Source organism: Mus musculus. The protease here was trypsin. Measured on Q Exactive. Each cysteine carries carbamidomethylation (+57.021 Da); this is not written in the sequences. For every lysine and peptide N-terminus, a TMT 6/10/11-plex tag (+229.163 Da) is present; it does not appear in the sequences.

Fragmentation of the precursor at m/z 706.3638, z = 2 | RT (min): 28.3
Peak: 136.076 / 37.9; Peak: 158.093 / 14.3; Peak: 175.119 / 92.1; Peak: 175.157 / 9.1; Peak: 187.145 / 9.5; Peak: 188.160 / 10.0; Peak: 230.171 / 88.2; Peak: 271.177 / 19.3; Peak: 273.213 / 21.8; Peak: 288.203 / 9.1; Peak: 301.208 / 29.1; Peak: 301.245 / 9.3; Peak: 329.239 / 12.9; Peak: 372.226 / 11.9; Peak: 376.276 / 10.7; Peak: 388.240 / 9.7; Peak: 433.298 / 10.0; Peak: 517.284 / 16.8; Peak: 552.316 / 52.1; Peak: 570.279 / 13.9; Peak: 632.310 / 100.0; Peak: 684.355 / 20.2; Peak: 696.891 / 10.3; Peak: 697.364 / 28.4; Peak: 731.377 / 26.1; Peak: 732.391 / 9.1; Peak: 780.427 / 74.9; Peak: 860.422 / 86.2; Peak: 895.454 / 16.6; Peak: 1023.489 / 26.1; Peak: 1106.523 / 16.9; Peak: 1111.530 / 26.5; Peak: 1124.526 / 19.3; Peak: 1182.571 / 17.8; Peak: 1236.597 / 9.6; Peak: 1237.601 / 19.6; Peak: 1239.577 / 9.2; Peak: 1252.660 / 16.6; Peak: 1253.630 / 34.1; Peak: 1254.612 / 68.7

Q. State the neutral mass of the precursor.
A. 1410.713 Da. Working: subtract the proton mass 1.00728 from the m/z, then multiply by 2.

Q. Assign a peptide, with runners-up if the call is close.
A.
* ASEDVEYTLR, probability 0.99

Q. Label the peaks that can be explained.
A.
175.119  y1
288.203  y2
552.316  y4
780.427  y6
895.454  y7
1111.530  y9
301.208  b1
388.240  b2
517.284  b3
632.310  b4
731.377  b5
860.422  b6
1023.489  b7
1124.526  b8
158.093  y1-17
271.177  y2-17
372.226  y3-17
1106.523  b8-18
273.213  a1
697.364  precursor-18^2
136.076  imm(Y)
230.171  whole tag